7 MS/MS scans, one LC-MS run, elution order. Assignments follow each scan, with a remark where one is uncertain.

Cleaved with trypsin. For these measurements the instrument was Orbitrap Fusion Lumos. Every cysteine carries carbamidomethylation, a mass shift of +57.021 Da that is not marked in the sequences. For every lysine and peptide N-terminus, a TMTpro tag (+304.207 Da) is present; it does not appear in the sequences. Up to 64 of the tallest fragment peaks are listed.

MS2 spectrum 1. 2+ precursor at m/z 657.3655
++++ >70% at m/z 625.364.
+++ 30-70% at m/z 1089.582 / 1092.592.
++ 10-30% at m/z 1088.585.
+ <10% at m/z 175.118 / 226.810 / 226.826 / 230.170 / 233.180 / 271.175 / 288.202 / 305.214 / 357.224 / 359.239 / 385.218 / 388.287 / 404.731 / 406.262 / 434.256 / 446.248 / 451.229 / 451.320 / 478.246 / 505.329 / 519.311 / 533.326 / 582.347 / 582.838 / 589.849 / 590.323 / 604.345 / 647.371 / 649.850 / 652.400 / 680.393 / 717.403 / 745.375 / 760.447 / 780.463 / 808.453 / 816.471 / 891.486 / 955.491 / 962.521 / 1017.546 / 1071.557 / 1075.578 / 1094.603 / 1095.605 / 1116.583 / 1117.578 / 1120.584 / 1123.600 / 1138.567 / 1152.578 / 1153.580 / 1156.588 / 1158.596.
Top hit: EVFQM(+15.99)ALR
How sure: good, 90%
Other contenders: none
PTMs: oxidation on M5 | Precursor mass error: +2.3 ppm | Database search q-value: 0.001
Peaks accounted for: 175.118 (y1), 288.202 (y2), 359.239 (y3), 434.256 (b1), 533.326 (b2), 680.393 (b3), 808.453 (b4), 955.491 (b5), 271.175 (y2-NH3), 717.403 (y6-CH4SO), 816.471 (y7-CH4SO), 891.486 (b5-CH4SO), 962.521 (b6-CH4SO), 406.262 (a1), 505.329 (a2), 652.400 (a3), 625.364 (p-CH4SO²⁺), 305.214 (tag ion)

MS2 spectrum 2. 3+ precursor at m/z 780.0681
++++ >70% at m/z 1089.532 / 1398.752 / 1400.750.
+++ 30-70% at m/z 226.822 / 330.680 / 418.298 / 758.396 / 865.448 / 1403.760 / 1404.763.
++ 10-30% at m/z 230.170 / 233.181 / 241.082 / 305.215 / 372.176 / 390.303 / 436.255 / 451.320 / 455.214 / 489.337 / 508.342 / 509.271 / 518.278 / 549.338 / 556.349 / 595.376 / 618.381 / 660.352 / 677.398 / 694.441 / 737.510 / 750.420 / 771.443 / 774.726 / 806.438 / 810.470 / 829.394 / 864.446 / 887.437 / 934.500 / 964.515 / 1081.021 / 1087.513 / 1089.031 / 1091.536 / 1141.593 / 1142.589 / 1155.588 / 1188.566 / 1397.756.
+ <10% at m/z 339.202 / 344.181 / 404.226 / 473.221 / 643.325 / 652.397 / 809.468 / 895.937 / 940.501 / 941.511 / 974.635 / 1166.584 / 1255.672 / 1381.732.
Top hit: MIQEQTMLNVADNSGARR
How sure: good, 90%
Other contenders: none
PTMs: only the fixed ones | Precursor mass error: -1.2 ppm | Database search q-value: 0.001
Peaks accounted for: 660.352 (y6), 330.680 (y6²⁺), 436.255 (b1), 549.338 (b2), 677.398 (b3), 806.438 (b4), 934.500 (b5), 1166.584 (b7), 643.325 (y6-NH3), 829.394 (y8-NH3), 1155.588 (y11-NH3), 305.215 (tag ion)
Apparently also in the isolation window: LAEMDVSGK (2+, m/z 779.44): 451.320 (y1), 489.337 (b2), 508.342 (y2), 595.376 (y3), 618.381 (b3), 694.441 (y4), 809.468 (y5), 864.446 (b5)

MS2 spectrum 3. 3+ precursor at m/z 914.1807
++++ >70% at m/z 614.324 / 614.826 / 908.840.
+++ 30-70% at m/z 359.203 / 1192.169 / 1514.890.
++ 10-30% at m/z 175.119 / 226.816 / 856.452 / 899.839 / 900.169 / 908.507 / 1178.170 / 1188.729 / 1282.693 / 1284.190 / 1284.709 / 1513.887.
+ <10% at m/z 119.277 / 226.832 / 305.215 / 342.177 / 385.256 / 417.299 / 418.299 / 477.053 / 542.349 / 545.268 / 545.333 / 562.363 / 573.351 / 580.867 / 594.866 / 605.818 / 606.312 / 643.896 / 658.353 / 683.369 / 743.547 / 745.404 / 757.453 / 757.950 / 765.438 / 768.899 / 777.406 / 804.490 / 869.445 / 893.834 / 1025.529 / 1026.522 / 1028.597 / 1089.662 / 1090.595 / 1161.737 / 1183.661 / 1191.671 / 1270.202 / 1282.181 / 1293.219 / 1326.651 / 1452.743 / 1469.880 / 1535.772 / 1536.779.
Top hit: TRLEIATVPLDSGARPTLGEPSR
How sure: good, 90%
Other contenders: none
PTMs: only the fixed ones | Precursor mass error: -0.0 ppm | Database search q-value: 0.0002
Peaks accounted for: 175.119 (y1), 359.203 (y3), 545.268 (y5), 658.353 (y6), 856.452 (y8), 614.324 (y12²⁺), 562.363 (b2), 804.490 (b4), 1089.662 (b7), 545.333 (b7²⁺), 1188.729 (b8), 594.866 (b8²⁺), 1513.887 (b11), 757.453 (b11²⁺), 1191.671 (b20²⁺), 342.177 (y3-NH3), 605.818 (y12-NH3²⁺), 1535.772 (y15-NH3), 908.507 (p-NH3³⁺), 305.215 (tag ion), 614.826 (y12²⁺ isotope), 757.950 (b11²⁺ isotope), 1514.890 (b11 isotope), 1536.779 (y15-NH3 isotope)

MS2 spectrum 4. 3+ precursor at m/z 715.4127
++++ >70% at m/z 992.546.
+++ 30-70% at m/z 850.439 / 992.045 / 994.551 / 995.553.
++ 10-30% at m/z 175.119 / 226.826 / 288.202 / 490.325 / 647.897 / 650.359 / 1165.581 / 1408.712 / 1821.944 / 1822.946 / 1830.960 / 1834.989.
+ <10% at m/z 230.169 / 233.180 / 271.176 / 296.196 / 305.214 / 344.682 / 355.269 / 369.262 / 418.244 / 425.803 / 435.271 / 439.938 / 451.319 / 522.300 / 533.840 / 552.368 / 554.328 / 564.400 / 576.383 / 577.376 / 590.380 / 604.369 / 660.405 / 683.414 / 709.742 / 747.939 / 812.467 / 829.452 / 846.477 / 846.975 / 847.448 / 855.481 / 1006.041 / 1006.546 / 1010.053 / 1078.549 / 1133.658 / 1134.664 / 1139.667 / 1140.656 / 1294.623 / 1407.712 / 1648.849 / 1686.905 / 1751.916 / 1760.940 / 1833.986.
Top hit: KLESLDAEQSFIR
How sure: firm, 99%
Other contenders: none
PTMs: only the fixed ones | Precursor mass error: +1.3 ppm | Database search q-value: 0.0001
Peaks accounted for: 175.119 (y1), 288.202 (y2), 435.271 (y3), 522.300 (y4), 650.359 (y5), 850.439 (y7), 1078.549 (y9), 1165.581 (y10), 1294.623 (y11), 1407.712 (y12), 369.262 (b1²⁺), 425.803 (b2²⁺), 490.325 (b3²⁺), 533.840 (b4²⁺), 590.380 (b5²⁺), 647.897 (b6²⁺), 683.414 (b7²⁺), 747.939 (b8²⁺), 855.481 (b10²⁺), 271.176 (y2-NH3), 418.244 (y3-NH3), 846.477 (b10-H2O²⁺), 709.742 (p-NH3³⁺), 305.214 (tag ion), 846.975 (b10-H2O²⁺ isotope), 1408.712 (y12 isotope)

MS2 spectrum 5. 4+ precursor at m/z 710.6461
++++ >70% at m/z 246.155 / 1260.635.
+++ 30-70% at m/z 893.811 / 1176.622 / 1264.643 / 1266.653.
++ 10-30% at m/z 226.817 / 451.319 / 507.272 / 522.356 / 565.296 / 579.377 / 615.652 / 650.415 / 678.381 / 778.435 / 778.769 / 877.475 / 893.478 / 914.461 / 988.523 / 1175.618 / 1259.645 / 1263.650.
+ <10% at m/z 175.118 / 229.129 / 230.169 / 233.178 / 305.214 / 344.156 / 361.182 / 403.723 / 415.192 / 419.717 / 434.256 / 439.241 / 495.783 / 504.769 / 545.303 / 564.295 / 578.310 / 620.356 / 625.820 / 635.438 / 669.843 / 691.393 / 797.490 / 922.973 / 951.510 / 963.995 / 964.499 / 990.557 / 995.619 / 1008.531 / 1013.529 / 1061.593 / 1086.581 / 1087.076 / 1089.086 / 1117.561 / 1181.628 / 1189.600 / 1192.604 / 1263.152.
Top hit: SDLMPIREERPTDVVFAGAK
How sure: good, 90%
Other contenders: none
PTMs: only the fixed ones | Precursor mass error: -0.2 ppm | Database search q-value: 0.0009
Peaks accounted for: 451.319 (y1), 522.356 (y2), 579.377 (y3), 650.415 (y4), 797.490 (y5), 995.619 (y7), 778.435 (y18³⁺), 507.272 (b2), 620.356 (b3), 922.973 (b13²⁺), 615.652 (b13³⁺), 914.461 (b13-NH3²⁺), 963.995 (b14-NH3²⁺), 1013.529 (b15-NH3²⁺), 1086.581 (b16-H2O²⁺), 415.192 (internal REE), 305.214 (tag ion), 778.769 (y18³⁺ isotope), 964.499 (b14-NH3²⁺ isotope), 1087.076 (b16-H2O²⁺ isotope)
Apparently also in the isolation window: EMIQALADAR (2+, m/z 711.39): 175.118 (y1), 246.155 (y2), 361.182 (y3), 545.303 (y5), 565.296 (b2), 678.381 (b3), 877.475 (b5), 988.523 (y9), 990.557 (b6), 1061.593 (b7), 1176.622 (b8)

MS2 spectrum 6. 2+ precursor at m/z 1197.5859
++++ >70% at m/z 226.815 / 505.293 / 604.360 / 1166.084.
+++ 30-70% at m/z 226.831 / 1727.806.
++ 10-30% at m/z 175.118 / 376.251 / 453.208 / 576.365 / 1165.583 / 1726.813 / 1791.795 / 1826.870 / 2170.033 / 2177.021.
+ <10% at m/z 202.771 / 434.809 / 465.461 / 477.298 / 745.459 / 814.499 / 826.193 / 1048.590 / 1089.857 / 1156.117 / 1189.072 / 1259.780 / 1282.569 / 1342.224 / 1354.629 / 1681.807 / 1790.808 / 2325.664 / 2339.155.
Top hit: AEVPLYASM(+15.99)LTQAMDYDR
How sure: tentative, 55%
Other contenders: AEVPLYASMLTQAM(+15.99)DYDR (speculative, 35%)
Positional isomers that this scan does not fully resolve.
Peaks accounted for (best match): 175.118 (y1), 453.208 (y3), 1790.808 (y15), 376.251 (b1), 505.293 (b2), 604.360 (b3), 814.499 (b5), 1048.590 (b7), 1282.569 (y11-CH4SO), 1726.813 (y15-CH4SO), 477.298 (a2), 576.365 (a3), 1165.583 (p-CH4SO²⁺), 1189.072 (p-NH3²⁺)

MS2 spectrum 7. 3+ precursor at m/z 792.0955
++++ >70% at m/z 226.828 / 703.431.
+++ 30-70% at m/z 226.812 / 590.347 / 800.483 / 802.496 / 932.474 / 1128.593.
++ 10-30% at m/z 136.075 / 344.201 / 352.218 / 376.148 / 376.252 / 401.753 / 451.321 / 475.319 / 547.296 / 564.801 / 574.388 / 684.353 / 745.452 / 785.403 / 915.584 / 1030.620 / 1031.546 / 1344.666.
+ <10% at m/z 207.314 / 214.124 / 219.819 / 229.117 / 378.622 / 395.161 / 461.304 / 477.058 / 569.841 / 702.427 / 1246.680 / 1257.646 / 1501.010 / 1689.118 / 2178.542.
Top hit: AVVEVLDSEPVFTHSVWR
How sure: firm, 99%
Other contenders: none
PTMs: only the fixed ones | Precursor mass error: -0.3 ppm | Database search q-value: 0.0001
Peaks accounted for: 547.296 (y4), 684.353 (y5), 785.403 (y6), 932.474 (y7), 1031.546 (y8), 1128.593 (y9), 564.801 (y9²⁺), 1257.646 (y10), 1344.666 (y11), 376.252 (b1), 475.319 (b2), 574.388 (b3), 703.431 (b4), 802.496 (b5), 915.584 (b6), 1030.620 (b7), 1246.680 (b9), 229.117 (internal VE)